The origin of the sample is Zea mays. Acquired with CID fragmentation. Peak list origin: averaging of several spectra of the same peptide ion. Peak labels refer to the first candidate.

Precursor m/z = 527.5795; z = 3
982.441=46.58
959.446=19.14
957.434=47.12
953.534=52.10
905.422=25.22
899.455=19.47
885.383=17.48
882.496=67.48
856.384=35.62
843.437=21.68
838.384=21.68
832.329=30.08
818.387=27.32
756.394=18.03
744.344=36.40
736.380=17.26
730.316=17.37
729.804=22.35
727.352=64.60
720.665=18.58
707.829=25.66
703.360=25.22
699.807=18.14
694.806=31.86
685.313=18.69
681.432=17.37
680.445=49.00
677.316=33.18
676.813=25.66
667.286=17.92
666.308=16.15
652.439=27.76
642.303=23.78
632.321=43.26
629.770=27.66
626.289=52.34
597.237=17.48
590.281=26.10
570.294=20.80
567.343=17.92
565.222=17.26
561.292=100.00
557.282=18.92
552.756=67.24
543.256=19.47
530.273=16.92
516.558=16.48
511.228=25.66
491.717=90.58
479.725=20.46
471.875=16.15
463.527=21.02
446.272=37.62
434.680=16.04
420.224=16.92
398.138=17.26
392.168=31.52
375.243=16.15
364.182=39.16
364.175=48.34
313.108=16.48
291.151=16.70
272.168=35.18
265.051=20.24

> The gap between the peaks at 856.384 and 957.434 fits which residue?
Gap of 101.050 observed, consistent with residue mass 101.048 for threonine (T).

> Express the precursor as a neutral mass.
Taking the proton mass 1.00728 off the m/z and then multiplying by 3 gives 1579.717 Da.

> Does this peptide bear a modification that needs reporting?
No modification to report.

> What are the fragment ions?
y2 = 272.168, y6 = 727.352, y6 2+ = 364.182, y7 = 856.384, y8 = 957.434, y9 2+ = 552.756, y10 2+ = 626.289, y11 2+ = 676.813, y7-H2O = 838.384, b3-NH3 = 313.108, y11 2+ M+1 = 677.316

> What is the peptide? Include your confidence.
NNTFFTEGNHFPR (confidence 0.99)